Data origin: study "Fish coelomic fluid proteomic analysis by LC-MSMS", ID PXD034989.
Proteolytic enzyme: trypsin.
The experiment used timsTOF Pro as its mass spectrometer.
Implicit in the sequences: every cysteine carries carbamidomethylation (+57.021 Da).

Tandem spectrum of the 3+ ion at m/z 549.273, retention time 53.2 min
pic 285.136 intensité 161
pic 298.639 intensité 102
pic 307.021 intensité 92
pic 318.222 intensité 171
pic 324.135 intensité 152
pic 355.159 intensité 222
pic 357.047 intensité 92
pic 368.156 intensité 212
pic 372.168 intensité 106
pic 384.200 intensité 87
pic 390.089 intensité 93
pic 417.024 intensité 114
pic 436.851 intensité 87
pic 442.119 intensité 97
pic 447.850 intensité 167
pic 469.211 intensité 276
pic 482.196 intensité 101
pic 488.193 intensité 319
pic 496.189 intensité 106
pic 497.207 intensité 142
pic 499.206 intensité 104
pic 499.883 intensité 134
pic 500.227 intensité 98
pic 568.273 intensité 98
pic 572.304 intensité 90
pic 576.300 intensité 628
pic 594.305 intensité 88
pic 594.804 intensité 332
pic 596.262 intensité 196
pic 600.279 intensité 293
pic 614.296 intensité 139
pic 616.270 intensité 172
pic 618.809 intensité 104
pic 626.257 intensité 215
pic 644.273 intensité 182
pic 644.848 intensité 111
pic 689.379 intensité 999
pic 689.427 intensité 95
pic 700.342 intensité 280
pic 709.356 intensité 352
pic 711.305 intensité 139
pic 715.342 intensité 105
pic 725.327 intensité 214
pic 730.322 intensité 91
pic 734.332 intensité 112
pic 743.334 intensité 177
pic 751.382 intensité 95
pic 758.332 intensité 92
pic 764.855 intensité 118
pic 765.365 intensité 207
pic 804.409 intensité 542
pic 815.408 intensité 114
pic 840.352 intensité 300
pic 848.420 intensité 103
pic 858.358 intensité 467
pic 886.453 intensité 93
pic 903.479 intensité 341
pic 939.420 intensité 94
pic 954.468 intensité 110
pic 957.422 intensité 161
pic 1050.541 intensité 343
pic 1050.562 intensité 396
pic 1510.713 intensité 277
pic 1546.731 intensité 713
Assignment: VEETHFVDLSGDIGK
Assignment confidence: 99%
Lower-ranked matches: none
Modifications: none
Chemical formula: C72H112N18O26
Share of listed intensity explained: 49%
From protein: Complement C4B (Chido/Rodgers blood group) (LOC115186072, A0A673XMC1)
Position in protein: 922-936
Precursor neutral mass: 1644.797 Da
Ion assignments: int. HF 285.136; b5++ 298.639; int. ETH 368.156; b6++ 372.168; int. HFV 384.200; a5 568.273; y6 576.300; y11++ 594.305; b5 596.262; y7 689.379; y13-H2O++ 700.342; y13++ 709.356; a6 715.342; b6-H2O 725.327; b6 743.334; y14-H2O++ 764.855; y14-NH3++ 765.365; y8 804.409; y9-NH3 886.453; y9 903.479; b8-H2O 939.420; b8 957.422; y10 1050.541; y14 1546.731